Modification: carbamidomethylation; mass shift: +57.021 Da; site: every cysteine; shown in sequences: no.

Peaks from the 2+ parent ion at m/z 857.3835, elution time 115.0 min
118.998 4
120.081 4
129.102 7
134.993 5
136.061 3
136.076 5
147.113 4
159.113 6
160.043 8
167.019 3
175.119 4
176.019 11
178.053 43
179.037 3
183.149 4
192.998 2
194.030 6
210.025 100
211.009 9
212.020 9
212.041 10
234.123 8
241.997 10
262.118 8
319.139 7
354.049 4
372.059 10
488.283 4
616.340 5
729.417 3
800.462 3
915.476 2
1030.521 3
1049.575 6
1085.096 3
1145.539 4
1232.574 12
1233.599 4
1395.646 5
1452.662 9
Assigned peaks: y1 = 175.119 | y4 = 488.283 | y5 = 616.340 | y6 = 729.417 | y7 = 800.462 | y8 = 915.476 | y9 = 1030.521 | y10 = 1145.539 | y11 = 1232.574 | y12 = 1395.646 | y13 = 1452.662 | b2 = 262.118 | b3 = 319.139 | a2 = 234.123 | imm. F = 120.081 | imm. Y = 136.076
ID: NFGYSDDDAIQALER (90%)
Modifications: none; Monoisotopic mass: 1712.7642 Da; Mass error: -6.8 ppm; Bonds covered: 11 of 14; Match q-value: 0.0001; Protein match: Related to the N terminus of tre oncogene, isoform A (RN-tre, A1Z9K4); Protein positions: 334-348; Precursor neutral mass: 1712.752 Da

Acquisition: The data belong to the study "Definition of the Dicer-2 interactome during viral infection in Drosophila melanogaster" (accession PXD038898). Taxon: Drosophila melanogaster. The study maps in vivo protein partners of Dicer-2 in adult fruit flies by anti-GFP immunoprecipitation and mass spectrometry. Dicer-2 null flies complemented with wild-type, helicase-mutant or RNase III-mutant GFP::Dicer-2 were compared with control lines (wild-type and GFP-expressing) after mock (TRIS) or Drosophila C virus injection, in triplicate. Whole flies lysed, anti-GFP immunoprecipitation (uMACS), methanol/ammonium acetate precipitation, reduction-alkylation, trypsin digestion; nanoLC C18 reversed-phase, Q Exactive Plus, positive mode DDA, HCD; spectral counting. Experimental condition: material: whole adult flies; extract: anti-GFP immunoprecipitate. Digestion enzyme: trypsin.